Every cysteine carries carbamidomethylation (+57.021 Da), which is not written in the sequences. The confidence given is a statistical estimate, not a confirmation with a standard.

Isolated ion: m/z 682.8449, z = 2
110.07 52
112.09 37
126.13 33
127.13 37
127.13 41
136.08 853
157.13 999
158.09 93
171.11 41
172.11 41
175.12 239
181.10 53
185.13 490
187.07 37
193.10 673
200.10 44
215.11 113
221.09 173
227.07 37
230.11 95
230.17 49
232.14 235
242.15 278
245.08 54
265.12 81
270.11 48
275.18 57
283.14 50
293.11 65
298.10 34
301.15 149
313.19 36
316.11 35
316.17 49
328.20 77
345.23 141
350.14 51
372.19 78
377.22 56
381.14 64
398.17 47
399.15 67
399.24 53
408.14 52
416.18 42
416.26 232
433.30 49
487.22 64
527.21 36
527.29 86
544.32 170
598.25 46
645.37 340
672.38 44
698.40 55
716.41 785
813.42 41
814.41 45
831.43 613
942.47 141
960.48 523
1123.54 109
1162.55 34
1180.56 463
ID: ALGYEN(deam)ATQALGR
ID confidence: confident
Modifications: deamidation on N6
Molecular formula: C58H93N17O21
Species: Mus musculus
Observed mass: 1363.675 Da
Peak assignments: 175.12 y1; 232.14 y2; 345.23 y3; 416.26 y4; 544.32 y5; 645.37 y6; 716.41 y7; 831.43 y8; 960.48 y9; 1123.54 y10; 1180.56 y11; 185.13 b2; 242.15 b3; 158.09 y1-NH3; 215.11 y2-NH3; 328.20 y3-NH3; 399.24 y4-NH3; 527.29 y5-NH3; 698.40 y7-H2O; 813.42 y8-H2O; 814.41 y8-NH3; 942.47 y9-H2O; 1162.55 y11-H2O; 157.13 a2; 171.11 internal LG; 172.11 internal QA-CO; 187.07 internal N(deam)A; 193.10 internal GY-CO; 200.10 internal QA; 221.09 internal GY; 227.07 internal EN(deam)-H2O; 230.11 internal TQ; 245.08 internal EN(deam); 265.12 internal YE-CO; 283.14 internal ATQ-H2O; 293.11 internal YE; 298.10 internal EN(deam)A-H2O; 301.15 internal ATQ; 313.19 internal QAL; 316.11 internal EN(deam)A; 350.14 internal GYE; 372.19 internal ATQA; 408.14 internal YEN(deam); 416.18 internal N(deam)ATQ; 112.09 R-NH3 immonium; 136.08 Y immonium

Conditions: The biological material was derived from Mus musculus. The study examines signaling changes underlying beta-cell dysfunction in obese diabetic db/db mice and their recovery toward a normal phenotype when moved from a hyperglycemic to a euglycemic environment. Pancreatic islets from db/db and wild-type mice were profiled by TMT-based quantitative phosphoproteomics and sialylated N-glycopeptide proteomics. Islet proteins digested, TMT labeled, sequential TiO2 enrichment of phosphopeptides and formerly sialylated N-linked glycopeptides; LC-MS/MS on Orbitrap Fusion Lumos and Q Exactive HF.